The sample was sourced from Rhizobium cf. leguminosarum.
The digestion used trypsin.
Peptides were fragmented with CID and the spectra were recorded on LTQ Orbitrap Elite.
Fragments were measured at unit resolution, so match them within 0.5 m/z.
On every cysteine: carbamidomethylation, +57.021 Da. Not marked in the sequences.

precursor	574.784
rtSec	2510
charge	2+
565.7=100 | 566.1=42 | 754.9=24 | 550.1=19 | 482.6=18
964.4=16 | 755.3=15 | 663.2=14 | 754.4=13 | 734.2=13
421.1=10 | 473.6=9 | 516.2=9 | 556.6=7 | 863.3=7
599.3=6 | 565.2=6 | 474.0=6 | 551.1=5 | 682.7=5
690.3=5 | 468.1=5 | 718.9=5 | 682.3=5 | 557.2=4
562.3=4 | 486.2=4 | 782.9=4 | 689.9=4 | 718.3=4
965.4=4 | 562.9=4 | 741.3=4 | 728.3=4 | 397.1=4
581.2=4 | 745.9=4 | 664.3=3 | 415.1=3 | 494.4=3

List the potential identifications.
LATEALEMDR
Reliability: secure

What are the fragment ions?
b4-H2O at 397.1 | b4 at 415.1 | y3 at 421.1 | b5-H2O at 468.1 | y8-H2O^2+ at 473.6 | y8^2+ at 482.6 | b5 at 486.2 | y4 at 550.1 | y4 M+1 at 551.1 | prec-H2O^2+ at 565.7 | b6-H2O at 581.2 | b6 at 599.3 | y5 at 663.2 | y5 M+1 at 664.3 | b7 at 728.3 | y6 at 734.2 | y7 at 863.3 | y8 at 964.4 | y8 M+1 at 965.4

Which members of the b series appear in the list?
b4, b5, b6 and b7.

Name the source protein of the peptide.
Methyl-accepting chemotaxis protein (MCP) signaling domain family protein (DLJ82_2142, A0A2Z4YHY9, Rhizobium leguminosarum), residues 754 to 763 (other genes whose proteins hold it: 19).